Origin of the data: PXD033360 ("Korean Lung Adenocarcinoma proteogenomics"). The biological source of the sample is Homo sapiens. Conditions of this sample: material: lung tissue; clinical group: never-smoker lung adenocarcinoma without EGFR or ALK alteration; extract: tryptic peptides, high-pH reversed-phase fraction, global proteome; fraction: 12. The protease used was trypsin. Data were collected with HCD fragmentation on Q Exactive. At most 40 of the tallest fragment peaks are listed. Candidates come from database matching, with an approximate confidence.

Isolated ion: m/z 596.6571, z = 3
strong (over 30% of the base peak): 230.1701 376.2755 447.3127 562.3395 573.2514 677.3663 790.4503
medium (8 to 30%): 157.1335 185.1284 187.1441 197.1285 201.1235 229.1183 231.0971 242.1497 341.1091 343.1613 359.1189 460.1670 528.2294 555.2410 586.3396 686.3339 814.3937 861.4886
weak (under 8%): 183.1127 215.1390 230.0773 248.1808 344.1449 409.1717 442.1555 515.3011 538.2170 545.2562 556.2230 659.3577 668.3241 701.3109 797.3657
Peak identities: y1 = 376.2755, y2 = 447.3127, y3 = 562.3395, y4 = 677.3663, y5 = 790.4503, y6 = 861.4886, b2 = 215.1390, b5 = 573.2514, b6 = 686.3339, b7 = 814.3937, y4-H2O = 659.3577, b2-H2O = 197.1285, b5-H2O = 555.2410, b5-NH3 = 556.2230, b6-H2O = 668.3241, b7-NH3 = 797.3657, a2 = 187.1441, a5 = 545.2562, internal-IA-CO = 157.1335, internal-IA = 185.1284, internal-DI-CO = 201.1235, internal-DI = 229.1183, internal-ND = 230.0773, internal-TE = 231.0971, internal-IQ = 242.1497, internal-END-H2O = 341.1091, internal-NDI = 343.1613, internal-LDD = 344.1449, internal-END = 359.1189, internal-TEND = 460.1670, intact tag = 230.1701
What it could be:
* ITENDIQIALDDAK[TMT6plex] (0.99)
Modifications: a TMT 6/10/11-plex tag on K14; Molecular formula: C74[13C]4H131N18[15N]O28; Precursor mass error: -1.2 ppm; Explained intensity: 92%; Bonds covered: 10 of 13; Protein's organism: Homo sapiens; Measured neutral mass: 1786.949 Da